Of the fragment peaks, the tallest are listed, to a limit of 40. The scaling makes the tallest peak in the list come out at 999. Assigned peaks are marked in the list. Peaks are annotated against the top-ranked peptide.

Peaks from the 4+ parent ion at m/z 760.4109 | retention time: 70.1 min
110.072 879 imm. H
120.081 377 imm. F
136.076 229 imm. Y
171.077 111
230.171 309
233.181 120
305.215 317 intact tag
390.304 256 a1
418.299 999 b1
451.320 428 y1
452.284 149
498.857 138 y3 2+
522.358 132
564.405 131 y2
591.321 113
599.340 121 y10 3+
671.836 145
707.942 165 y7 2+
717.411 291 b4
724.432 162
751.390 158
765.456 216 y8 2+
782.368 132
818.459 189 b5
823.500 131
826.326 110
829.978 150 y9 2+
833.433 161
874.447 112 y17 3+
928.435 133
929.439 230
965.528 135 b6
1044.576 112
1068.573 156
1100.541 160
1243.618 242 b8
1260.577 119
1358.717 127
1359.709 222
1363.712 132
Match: [+304.2071]-IPSDTFYDHEDTTTDK[+304.2071]LK[+304.2071], 99%
Mods: a TMTpro tag on the N-terminus, a TMTpro tag on K16 and a TMTpro tag on K18 | Molecular formula: C117[13C]21H215N25[15N]6O44 | Calculated mass: 3037.6066 Da | Intensity explained: 62% | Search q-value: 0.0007 | Protein match: Dystroglycan 1 (DAG1, Q14118) | Organism: Homo sapiens

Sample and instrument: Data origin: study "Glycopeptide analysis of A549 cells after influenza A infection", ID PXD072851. The sample: organism: Homo sapiens; influenza A virus; strain: A549; material: cells; fraction: F14. Proteolysis was carried out with trypsin. MS2 fragmentation method: HCD.